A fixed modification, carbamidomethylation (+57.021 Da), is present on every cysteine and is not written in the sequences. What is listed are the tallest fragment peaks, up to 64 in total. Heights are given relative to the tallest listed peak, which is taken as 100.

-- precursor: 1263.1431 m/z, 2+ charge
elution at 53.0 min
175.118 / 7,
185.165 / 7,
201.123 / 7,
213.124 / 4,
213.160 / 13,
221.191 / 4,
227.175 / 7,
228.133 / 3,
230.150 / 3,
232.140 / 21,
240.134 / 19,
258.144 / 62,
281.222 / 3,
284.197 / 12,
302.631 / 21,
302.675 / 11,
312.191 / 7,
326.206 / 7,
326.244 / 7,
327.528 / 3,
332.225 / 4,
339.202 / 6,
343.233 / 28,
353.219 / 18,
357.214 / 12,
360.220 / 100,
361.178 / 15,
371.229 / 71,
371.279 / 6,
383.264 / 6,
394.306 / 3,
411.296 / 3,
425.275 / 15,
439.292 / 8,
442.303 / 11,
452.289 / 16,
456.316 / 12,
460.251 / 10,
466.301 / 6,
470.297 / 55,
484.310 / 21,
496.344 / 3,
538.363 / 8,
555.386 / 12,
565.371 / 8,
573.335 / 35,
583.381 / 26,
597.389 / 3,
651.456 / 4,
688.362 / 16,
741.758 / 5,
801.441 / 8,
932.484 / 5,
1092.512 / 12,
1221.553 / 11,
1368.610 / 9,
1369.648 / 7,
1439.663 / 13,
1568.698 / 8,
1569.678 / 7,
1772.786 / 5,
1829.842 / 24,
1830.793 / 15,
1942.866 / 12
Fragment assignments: y1 (175.118), int(LV-CO) (185.165), b2 (201.123), int(LV) (213.160), int(LL) (227.175), int(IGG) (228.133), a3 (230.150), y2 (232.140), b3-H2O (240.134), b3 (258.144), int(GLL) (284.197), int(LLV) (326.244), a4 (343.233), b4-H2O (353.219), y3 (361.178), b4 (371.229), int(GLLV) (383.264), a5 (456.316), y4 (460.251), b5-H2O (466.301), b5 (484.310), a6 (555.386), b6-H2O (565.371), y5 (573.335), b6 (583.381), y6 (688.362), y7 (801.441), y8 (932.484), y9 (1092.512), y10 (1221.553), y11 (1368.610), y12 (1439.663), y13 (1568.698), y15 (1772.786), y16 (1829.842)
Leading candidate: ISGLLVIGGFEAFECMIDLVEGR [0.99]
Modified residues: only the fixed ones
Molecular formula: C113H181N27O34S2
Calculated mass: 2524.2706 Da
Share of listed intensity explained: 60%
Bonds covered: 20 of 22
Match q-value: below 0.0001
Protein match: ATP-dependent 6-phosphofructokinase (EmuJ_001128600, A0A068YG69)
Residues: 532-554
Order taken from the database: I1-S2, G9-F10

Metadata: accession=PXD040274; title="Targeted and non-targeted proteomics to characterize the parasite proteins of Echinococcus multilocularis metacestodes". The analysed material came from Echinococcus multilocularis. Vesicle tissue lysed in 8 M urea, reduced, alkylated, short SDS-PAGE, lane cut into five slices, in-gel trypsin digestion; nanoLC C18 40-min gradient on Q Exactive, data-dependent top-10 label-free acquisition. Sample details: material: metacestode vesicle tissue; method: nanoLC C18, Q Exactive, data-dependent label-free. The sample was digested using trypsin. MS2 fragmentation method: HCD.